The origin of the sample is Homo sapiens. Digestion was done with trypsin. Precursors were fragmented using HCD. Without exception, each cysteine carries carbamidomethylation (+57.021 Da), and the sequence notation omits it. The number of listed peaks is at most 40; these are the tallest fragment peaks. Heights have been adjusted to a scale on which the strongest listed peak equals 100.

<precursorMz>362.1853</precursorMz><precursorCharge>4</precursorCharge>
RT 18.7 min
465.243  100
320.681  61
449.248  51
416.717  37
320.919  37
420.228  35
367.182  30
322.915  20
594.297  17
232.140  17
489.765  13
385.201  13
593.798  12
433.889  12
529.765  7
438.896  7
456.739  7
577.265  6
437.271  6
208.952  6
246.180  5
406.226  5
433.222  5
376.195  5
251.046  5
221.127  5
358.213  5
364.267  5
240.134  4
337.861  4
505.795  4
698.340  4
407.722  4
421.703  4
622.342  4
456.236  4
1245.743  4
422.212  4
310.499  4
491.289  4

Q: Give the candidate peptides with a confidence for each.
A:
1. MKQEPVRSEEGR (0.99)

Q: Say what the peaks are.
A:
232.140 → y_2
310.499 → y_8+++
367.182 → y_6++
416.717 → y_7++
438.896 → y_11+++
456.236 → y_8-H2O++
465.243 → y_8++
529.765 → y_9++
577.265 → y_5
593.798 → y_10++
594.297 → y_10++ 13C

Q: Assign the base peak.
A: The peak at m/z 465.243 is y_8++: the last 8 residues (PVRSEEGR), charge 2+.

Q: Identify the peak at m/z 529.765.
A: m/z 529.765, ion y_9++, the last 9 residues (EPVRSEEGR), charge 2+.